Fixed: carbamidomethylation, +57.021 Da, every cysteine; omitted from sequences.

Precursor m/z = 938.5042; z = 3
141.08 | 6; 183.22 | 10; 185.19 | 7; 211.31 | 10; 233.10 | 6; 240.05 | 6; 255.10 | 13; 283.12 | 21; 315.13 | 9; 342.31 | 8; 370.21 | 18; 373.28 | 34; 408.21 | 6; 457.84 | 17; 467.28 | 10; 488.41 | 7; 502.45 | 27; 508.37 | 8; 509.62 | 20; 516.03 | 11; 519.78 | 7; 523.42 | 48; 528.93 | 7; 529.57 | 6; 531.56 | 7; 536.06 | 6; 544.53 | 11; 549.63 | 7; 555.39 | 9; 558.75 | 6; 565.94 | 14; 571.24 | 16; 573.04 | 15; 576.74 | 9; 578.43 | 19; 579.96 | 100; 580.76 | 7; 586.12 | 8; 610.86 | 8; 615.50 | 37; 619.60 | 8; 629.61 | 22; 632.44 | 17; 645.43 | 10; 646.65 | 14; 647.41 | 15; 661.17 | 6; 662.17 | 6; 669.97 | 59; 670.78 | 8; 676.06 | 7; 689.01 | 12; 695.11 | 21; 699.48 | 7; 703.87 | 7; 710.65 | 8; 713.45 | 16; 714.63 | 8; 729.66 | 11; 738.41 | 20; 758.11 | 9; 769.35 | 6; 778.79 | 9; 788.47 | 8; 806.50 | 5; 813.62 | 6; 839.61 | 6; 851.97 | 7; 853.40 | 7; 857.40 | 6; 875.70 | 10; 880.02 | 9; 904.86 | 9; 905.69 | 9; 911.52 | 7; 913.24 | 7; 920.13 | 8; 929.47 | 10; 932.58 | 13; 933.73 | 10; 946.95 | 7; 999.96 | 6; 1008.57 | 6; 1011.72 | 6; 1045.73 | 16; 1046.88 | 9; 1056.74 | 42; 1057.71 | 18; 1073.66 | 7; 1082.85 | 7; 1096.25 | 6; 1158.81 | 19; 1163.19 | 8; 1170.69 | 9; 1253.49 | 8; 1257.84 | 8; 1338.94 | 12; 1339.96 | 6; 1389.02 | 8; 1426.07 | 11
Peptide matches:
1. AVHAAQPLSGLLVMSPANPSGTVIEPTR: 99%
Elemental formula: C123H205N35O38S | Calculated monoisotopic mass: 2812.4905 Da | Error: +0.1 ppm | Bonds covered: 14 of 27 | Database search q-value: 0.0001 | Neutral mass: 2812.491 Da
Peak labels:
mz,ion
373.28,y3
502.45,y4
523.42,b11^2
528.93,y10^2
578.43,b6
579.96,b12^2
586.12,y11^2
615.50,y5
629.61,b13^2
669.97,y13^2
695.11,b14^2
713.45,y14^2
729.66,b15-18^2
738.41,b15^2
788.47,b8
813.62,b17-18^2
875.70,b9
932.58,b10
933.73,b10 isotope
1045.73,b11
1046.88,b11 isotope
1056.74,y10
1057.71,y10 isotope
1158.81,b12
1170.69,y11
1257.84,b13
1338.94,y13
1339.96,y13 isotope
1389.02,b14

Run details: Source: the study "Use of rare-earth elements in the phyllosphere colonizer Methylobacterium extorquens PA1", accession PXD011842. Sample origin: Methylorubrum extorquens PA1. Sample details: strain: PA1; material: bacterial cells. The protease here was trypsin. Tandem mass spectra were obtained on Orbitrap Fusion by means of HCD fragmentation. Expect fragment mass errors of up to 0.5 m/z.